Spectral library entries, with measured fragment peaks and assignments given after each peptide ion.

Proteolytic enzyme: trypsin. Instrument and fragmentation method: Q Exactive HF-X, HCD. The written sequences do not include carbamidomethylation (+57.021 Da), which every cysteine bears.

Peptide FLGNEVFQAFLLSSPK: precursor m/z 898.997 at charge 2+
120.083 : 665 = immonium F,
133.088 : 191,
136.079 : 125,
153.428 : 98,
159.094 : 200,
175.121 : 141,
185.168 : 129,
213.163 : 117,
233.168 : 717 = a2,
244.096 : 113 = int(NE),
244.884 : 128,
261.164 : 352 = b2,
286.605 : 97,
300.913 : 253,
300.955 : 480,
301.118 : 280 = int(GNE),
318.186 : 133 = b3,
331.201 : 117 = y3,
387.206 : 114,
414.207 : 109 = int(LGNE),
418.235 : 196 = y4,
418.923 : 245,
423.228 : 125,
506.264 : 143,
529.147 : 111,
531.320 : 184 = y5,
544.253 : 148 = b5-NH3,
561.274 : 176 = b5,
643.332 : 111,
644.411 : 137 = y6,
648.346 : 117,
791.474 : 168 = y7,
862.514 : 335 = y8,
970.612 : 312,
990.575 : 489 = y9,
1137.641 : 999 = y10,
1236.706 : 358 = y11,
1536.825 : 334 = y14
Estimated confidence: 0.99

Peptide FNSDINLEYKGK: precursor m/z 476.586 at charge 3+
102.057 : 82 = immonium E,
110.073 : 95,
120.083 : 999 = immonium F,
129.104 : 314 = y1-H2O,
130.088 : 63 = y1-NH3,
136.078 : 140 = immonium Y,
143.120 : 173,
147.115 : 129 = y1,
171.115 : 78,
175.121 : 135,
177.105 : 58,
201.126 : 58,
204.137 : 53 = y2,
205.101 : 55,
217.101 : 71,
247.111 : 52,
262.122 : 51 = b2,
275.211 : 55,
323.128 : 184,
495.233 : 48,
495.302 : 58 = y4,
517.353 : 99,
551.363 : 52,
564.358 : 98,
597.349 : 48,
616.249 : 62,
624.344 : 74 = y5,
630.438 : 208,
680.407 : 96,
692.419 : 52,
710.429 : 54,
741.445 : 87,
748.411 : 70,
780.407 : 94,
781.409 : 123,
793.479 : 47,
805.435 : 116,
839.474 : 104,
851.459 : 119,
852.451 : 116
Estimated confidence: 0.99

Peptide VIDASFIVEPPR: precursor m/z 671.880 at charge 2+
110.073 : 84,
120.083 : 106 = immonium F,
129.104 : 693,
136.078 : 233,
143.120 : 440,
147.115 : 147,
171.115 : 281,
175.122 : 136 = y1,
185.168 : 999 = a2,
187.075 : 88 = int(DA),
213.163 : 329 = b2,
229.122 : 79 = int(ID),
235.147 : 205,
300.160 : 83 = int(IDA),
302.101 : 88,
316.170 : 121,
328.191 : 352 = b3,
352.203 : 130 = y3-NH3,
369.180 : 157,
369.229 : 860 = y3,
403.163 : 86,
498.274 : 202 = y4,
550.295 : 89,
550.795 : 190,
573.405 : 88,
597.344 : 442 = y5,
615.324 : 82 = b6-H2O,
688.433 : 187,
710.429 : 429 = y6,
759.471 : 340,
800.502 : 94,
857.500 : 374 = y7,
943.561 : 106,
944.533 : 448 = y8,
1015.572 : 203 = y9,
1028.587 : 105,
1044.607 : 121,
1099.575 : 113,
1100.583 : 296,
1130.599 : 824 = y10
Estimated confidence: 0.99